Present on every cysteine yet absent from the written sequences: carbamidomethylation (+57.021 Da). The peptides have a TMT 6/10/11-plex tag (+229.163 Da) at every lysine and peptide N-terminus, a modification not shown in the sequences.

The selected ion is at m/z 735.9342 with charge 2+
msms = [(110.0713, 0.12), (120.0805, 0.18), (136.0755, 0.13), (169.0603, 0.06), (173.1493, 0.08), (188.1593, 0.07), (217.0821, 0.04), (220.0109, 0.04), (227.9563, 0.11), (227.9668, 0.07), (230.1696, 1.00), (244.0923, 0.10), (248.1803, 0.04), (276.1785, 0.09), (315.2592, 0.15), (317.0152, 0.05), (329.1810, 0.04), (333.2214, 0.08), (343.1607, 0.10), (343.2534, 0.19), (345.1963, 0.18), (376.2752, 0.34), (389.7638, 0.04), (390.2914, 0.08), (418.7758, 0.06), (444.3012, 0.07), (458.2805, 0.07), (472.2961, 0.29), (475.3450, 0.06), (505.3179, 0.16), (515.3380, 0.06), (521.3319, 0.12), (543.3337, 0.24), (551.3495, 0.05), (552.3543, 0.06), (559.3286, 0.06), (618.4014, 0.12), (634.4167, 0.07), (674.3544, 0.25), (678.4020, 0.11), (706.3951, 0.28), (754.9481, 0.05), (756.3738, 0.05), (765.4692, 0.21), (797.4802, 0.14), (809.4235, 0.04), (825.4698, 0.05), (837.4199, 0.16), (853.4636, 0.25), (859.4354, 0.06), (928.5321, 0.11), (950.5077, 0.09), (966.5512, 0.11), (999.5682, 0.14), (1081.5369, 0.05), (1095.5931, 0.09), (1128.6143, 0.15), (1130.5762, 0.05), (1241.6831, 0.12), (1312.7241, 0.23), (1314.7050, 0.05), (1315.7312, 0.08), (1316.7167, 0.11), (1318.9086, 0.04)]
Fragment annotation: y1 at 376.2752 | y2 at 505.3179 | y3 at 618.4014 | y4 at 765.4692 | y5 at 928.5321 | y6 at 999.5682 | y7 at 1128.6143 | b1 at 343.2534 | b2 at 472.2961 | b3 at 543.3337 | b4 at 706.3951 | b5 at 853.4636 | b6 at 966.5512 | b7 at 1095.5931 | a1 at 315.2592 | a2 at 444.3012 | a3 at 515.3380 | a4 at 678.4020 | a5 at 825.4698 | F immonium at 120.0805 | Y immonium at 136.0755 | cleaved tag at 230.1696
Hits:
* LEAYFLEK (very high)
Modified residues: only the fixed ones; Formula: C65[13C]8H113N11[15N]2O18; Error: +0.2 ppm; Explained intensity: 56%; Cleavages seen: 7 of 7; From protein: Ankyrin repeat and LEM domain-containing protein 2 homolog (Ankle2, Q8MQX9); Protein positions: 654-661; Protein's organism: Drosophila melanogaster; Neutral mass: 1469.854 Da; Order not shown by the fragments: none

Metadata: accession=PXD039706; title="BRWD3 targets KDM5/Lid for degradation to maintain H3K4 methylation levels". Source organism: Drosophila melanogaster. The sample: material: embryos; time: 18-24 h after egg laying; extract: anti-HA immunoprecipitation; mixed conditions: BRWD3-HA IP and Oregon-R control IP, 3 replicates each. Proteolysis: trypsin. MS instrument: Orbitrap Fusion | fragmentation: HCD.